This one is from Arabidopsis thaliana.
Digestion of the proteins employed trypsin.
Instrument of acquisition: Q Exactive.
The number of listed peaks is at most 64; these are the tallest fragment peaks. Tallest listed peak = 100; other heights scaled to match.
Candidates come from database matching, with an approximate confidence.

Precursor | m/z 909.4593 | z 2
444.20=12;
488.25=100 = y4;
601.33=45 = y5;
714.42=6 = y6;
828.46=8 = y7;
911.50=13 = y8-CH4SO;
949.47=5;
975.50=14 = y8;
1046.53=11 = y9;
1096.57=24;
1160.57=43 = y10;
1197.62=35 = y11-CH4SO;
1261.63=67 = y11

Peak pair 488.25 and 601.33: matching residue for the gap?
Difference 113.08, in line with leucine or isoleucine (L/I) (residue mass 113.08).

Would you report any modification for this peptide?
Yes, oxidation on M9.

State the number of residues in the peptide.
Number of residues: 16.

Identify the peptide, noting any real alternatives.
  LSQDLTNAM(ox)NILPESR	very high, 99%

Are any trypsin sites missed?
No site was missed.

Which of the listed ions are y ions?
y4, y5, y6, y7, y8, y9, y10 and y11.